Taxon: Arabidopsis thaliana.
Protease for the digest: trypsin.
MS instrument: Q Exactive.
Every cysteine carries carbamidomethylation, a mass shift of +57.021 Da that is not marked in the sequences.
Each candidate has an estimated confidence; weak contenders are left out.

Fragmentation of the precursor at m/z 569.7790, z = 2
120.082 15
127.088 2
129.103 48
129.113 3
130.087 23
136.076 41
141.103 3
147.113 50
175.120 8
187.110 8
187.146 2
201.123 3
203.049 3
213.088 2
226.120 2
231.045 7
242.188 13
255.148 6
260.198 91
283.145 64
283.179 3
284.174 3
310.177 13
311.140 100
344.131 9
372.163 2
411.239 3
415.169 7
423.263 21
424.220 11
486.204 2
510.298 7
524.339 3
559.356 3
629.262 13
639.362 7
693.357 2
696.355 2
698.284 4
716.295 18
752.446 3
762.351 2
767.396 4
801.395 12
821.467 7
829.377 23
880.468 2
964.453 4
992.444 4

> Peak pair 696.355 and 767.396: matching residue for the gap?
Subtraction gives 71.041, which matches the residue mass of alanine (A) (71.037).

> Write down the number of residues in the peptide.
A total of 10 residues.

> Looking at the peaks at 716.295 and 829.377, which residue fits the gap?
Measured gap 113.082 versus residue mass 113.084: a match to leucine or isoleucine (L/I).

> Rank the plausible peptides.
M[+15.9949]E[-18.0106]IAADSLYK, probability 90%

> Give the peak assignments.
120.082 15 none
127.088 2 none
129.103 48 y1-H2O
129.113 3 none
130.087 23 y1-NH3
136.076 41 Imm-Y
141.103 3 none
147.113 50 y1
175.120 8 none
187.110 8 none
187.146 2 none
201.123 3 none
203.049 3 none
213.088 2 none
226.120 2 none
231.045 7 none
242.188 13 none
255.148 6 none
260.198 91 none
283.145 64 none
283.179 3 none
284.174 3 none
310.177 13 y2
311.140 100 none
344.131 9 none
372.163 2 b3
411.239 3 none
415.169 7 none
423.263 21 y3
424.220 11 none
486.204 2 none
510.298 7 y4
524.339 3 none
559.356 3 none
629.262 13 b6
639.362 7 none
693.357 2 none
696.355 2 y6
698.284 4 b7-H2O
716.295 18 b7
752.446 3 none
762.351 2 none
767.396 4 y7
801.395 12 none
821.467 7 none
829.377 23 b8
880.468 2 y8
964.453 4 a9
992.444 4 b9

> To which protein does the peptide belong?
Pyruvate dehydrogenase E1 component subunit alpha-1, mitochondrial (E1 ALPHA, P52901), residues 72 to 81; the same sequence is also encoded elsewhere (other genes: 5).

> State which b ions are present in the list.
b3, b6, b7, b8 and b9.

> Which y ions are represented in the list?
y1, y2, y3, y4, y6, y7 and y8.